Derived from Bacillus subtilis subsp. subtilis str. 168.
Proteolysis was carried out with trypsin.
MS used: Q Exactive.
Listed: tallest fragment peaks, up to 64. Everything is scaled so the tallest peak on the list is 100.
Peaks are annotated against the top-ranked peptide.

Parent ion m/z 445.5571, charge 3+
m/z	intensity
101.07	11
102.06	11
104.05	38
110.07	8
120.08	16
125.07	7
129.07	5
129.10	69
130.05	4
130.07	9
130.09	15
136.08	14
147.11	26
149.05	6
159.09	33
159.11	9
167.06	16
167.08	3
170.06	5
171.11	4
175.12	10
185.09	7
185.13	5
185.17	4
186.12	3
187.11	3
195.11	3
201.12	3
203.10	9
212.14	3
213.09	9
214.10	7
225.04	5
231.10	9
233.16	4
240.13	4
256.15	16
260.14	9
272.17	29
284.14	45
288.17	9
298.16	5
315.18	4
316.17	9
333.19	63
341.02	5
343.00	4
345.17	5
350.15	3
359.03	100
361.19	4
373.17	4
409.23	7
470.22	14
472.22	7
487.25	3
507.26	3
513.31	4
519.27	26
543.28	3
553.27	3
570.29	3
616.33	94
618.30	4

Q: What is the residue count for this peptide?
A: The peptide is 10 residues long.

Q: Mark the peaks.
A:
  147.11 y1
  333.19 y2
  519.27 y3
  616.33 y4
  260.14 b2
  361.19 b3
  129.10 y1-H2O
  130.09 y1-NH3
  315.18 y2-H2O
  316.17 y2-NH3
  472.22 b4-H2O
  470.22 PWW internal
  487.25 KTEQ internal
  101.07 immonium Q
  102.06 immonium E
  104.05 immonium M
  159.09 immonium W

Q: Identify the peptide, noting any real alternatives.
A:
1. MKTEQTPWWK [high]

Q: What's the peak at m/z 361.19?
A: m/z 361.19 represents b3, namely the first 3 residues (MKT), charge 1+.